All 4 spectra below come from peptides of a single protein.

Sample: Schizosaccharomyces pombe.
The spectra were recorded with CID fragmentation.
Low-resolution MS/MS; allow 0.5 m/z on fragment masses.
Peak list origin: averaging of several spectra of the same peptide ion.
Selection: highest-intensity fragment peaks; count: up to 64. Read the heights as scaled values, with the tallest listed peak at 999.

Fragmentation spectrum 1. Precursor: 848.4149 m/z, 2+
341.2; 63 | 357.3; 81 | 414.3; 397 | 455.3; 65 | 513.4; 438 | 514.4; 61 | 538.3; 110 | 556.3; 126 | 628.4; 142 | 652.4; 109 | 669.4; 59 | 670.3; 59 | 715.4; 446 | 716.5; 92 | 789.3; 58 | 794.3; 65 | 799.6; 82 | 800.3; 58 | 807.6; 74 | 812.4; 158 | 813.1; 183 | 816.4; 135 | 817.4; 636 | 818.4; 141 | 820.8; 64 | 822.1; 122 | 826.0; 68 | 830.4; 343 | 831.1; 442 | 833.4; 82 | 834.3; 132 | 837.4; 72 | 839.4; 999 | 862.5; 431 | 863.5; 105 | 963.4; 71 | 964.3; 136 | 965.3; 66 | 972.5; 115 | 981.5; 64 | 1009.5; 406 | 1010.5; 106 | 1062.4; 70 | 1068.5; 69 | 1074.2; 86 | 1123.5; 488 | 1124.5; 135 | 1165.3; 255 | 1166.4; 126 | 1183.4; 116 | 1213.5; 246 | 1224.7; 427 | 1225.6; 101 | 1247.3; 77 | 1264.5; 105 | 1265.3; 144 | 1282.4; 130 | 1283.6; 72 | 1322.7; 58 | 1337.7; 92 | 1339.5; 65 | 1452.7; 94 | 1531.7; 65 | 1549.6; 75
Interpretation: QDDLTNFFSDVGPIK [firm]
Fragment ions: 357.3: y3; 414.3: y4; 513.4: y5; 628.4: y6; 715.4: y7; 862.5: y8; 1009.5: y9; 1123.5: y10; 1224.7: y11; 1337.7: y12; 1452.7: y13; 834.3: b7; 981.5: b8; 1068.5: b9; 1183.4: b10; 1339.5: b12; 1549.6: b14; 341.2: b3-H2O; 455.3: b4-NH3; 556.3: b5-NH3; 816.4: b7-H2O; 817.4: b7-NH3; 963.4: b8-H2O; 1264.5: b11-H2O; 1322.7: b12-NH3; 1531.7: b14-H2O; 839.4: prec-H2O++; 514.4: y5 isotope; 716.5: y7 isotope; 818.4: b7-NH3 isotope; 863.5: y8 isotope; 1010.5: y9 isotope; 1124.5: y10 isotope; 1225.6: y11 isotope

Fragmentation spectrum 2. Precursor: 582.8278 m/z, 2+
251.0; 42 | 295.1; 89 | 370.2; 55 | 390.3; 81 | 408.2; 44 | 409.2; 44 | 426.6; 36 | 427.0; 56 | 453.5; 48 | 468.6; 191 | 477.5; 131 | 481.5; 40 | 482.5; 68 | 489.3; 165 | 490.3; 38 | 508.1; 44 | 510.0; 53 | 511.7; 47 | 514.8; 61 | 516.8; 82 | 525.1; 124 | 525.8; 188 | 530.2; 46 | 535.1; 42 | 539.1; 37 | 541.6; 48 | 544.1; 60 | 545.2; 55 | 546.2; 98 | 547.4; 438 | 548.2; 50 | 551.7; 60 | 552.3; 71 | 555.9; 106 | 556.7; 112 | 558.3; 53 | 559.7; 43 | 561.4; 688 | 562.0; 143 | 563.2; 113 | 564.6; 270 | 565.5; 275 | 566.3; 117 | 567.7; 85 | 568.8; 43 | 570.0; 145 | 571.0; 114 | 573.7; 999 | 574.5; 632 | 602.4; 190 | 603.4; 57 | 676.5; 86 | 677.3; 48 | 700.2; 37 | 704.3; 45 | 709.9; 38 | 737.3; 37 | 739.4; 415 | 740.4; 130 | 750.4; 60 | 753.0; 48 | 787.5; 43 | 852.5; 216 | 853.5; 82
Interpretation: NPTLHLSLNR [firm]
Fragment ions: 489.3: y4; 602.4: y5; 739.4: y6; 370.2: y6++; 852.5: y7; 477.5: y8++; 525.8: y9++; 676.5: b6; 295.1: b3-H2O; 408.2: b4-H2O; 409.2: b4-NH3; 546.2: b5-NH3; 573.7: prec-H2O++; 490.3: y4 isotope; 603.4: y5 isotope; 740.4: y6 isotope; 853.5: y7 isotope

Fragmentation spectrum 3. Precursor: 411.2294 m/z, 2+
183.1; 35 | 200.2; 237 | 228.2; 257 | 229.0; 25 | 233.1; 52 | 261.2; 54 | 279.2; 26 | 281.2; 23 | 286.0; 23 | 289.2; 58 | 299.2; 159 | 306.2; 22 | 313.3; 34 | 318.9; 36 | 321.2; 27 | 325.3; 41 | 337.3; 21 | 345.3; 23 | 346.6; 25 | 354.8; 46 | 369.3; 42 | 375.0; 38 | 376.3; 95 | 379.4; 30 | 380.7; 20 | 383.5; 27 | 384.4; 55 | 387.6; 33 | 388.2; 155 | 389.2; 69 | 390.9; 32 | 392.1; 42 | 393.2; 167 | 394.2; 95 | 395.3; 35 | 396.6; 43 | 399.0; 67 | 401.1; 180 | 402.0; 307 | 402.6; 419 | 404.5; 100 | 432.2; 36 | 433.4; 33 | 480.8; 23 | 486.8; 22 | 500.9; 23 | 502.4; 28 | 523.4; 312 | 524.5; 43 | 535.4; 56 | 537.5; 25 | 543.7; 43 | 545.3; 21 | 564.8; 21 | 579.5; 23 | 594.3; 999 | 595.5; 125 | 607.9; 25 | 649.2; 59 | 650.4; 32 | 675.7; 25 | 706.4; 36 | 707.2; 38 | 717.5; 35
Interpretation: NLAFQTK [good]
Fragment ions: 376.3: y3; 523.4: y4; 594.3: y5; 228.2: b2; 299.2: b3; 281.2: b3-H2O; 200.2: a2; 402.6: prec-H2O++; 524.5: y4 isotope

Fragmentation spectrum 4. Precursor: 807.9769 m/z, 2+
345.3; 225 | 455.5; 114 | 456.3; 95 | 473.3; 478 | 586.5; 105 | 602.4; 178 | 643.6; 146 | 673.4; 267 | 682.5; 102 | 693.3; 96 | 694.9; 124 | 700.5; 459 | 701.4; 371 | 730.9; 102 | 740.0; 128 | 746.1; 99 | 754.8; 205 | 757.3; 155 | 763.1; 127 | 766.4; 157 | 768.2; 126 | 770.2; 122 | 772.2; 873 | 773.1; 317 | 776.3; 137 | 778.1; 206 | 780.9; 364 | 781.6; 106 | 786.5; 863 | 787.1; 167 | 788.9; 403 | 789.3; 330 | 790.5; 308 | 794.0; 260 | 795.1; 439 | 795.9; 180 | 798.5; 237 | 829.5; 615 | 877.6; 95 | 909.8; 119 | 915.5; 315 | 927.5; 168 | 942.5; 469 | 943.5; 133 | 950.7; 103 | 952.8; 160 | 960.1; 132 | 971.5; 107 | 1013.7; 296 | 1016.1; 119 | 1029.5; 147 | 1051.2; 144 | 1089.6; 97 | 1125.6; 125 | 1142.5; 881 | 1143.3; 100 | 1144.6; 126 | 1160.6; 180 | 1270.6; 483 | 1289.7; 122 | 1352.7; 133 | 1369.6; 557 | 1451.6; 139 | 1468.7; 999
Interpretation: LIVEFAIENIQVVK [firm]
Fragment ions: 345.3: y3; 473.3: y4; 586.5: y5; 700.5: y6; 829.5: y7; 942.5: y8; 1013.7: y9; 1160.6: y10; 1289.7: y11; 694.9: y12++; 602.4: b5; 673.4: b6; 786.5: b7; 915.5: b8; 1029.5: b9; 1142.5: b10; 1270.6: b11; 1369.6: b12; 1468.7: b13; 682.5: y6-H2O; 1125.6: b10-NH3; 1352.7: b12-NH3; 943.5: y8 isotope; 1143.3: b10 isotope

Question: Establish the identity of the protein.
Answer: Uncharacterized RNA-binding protein C4F6.14 (SPBC4F6.14, O74400).

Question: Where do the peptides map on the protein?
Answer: NLAFQTK (11-17), QDDLTNFFSDVGPIK (18-32), NPTLHLSLNR (454-463), LIVEFAIENIQVVK (599-612).

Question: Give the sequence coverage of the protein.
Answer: 46 of 674 residues, which is 7%.